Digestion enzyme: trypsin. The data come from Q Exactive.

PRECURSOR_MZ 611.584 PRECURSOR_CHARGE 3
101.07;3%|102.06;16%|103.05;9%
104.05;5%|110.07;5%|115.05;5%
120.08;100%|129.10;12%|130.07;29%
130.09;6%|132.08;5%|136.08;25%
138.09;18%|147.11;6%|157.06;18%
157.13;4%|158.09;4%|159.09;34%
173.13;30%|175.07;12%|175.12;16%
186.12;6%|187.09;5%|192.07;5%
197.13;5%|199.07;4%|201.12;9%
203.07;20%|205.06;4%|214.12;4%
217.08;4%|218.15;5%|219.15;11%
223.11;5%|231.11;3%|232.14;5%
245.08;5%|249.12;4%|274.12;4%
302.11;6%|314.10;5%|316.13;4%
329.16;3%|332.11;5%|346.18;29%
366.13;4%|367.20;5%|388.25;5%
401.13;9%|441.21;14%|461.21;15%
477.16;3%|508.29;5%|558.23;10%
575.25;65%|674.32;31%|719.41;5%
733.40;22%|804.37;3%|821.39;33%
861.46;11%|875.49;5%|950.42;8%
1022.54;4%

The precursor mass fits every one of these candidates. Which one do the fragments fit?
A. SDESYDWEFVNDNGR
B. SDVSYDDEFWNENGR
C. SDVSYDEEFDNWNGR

A, SDESYDWEFVNDNGR. Looking at matched b and y ions, we get 9 for A, 4 for B and 4 for C.

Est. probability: 0.99
Peak identities: 120.08 = imm. F | 575.25 = y5+ | 159.09 = imm. W | 821.39 = y7+ | 674.32 = y6+ | 346.18 = y3+ | 136.08 = imm. Y | 203.07 = b2+ | 102.06 = imm. E | 175.12 = y1+ | 461.21 = y4+ | 175.07 = a2+ | 558.23 = y5-NH3+ | 401.13 = b4-H2O+ | 302.11 = int DW | 186.12 = int VN-CO | 332.11 = b3+ | 245.08 = int DE | 232.14 = y2+ | 314.10 = b3-H2O+ | 274.12 = int DW-CO | 158.09 = y1-NH3+ | 214.12 = int VN | 366.13 = int SYD | 316.13 = int WE | 199.07 = int ES-H2O | 217.08 = int ES | 329.16 = y3-NH3+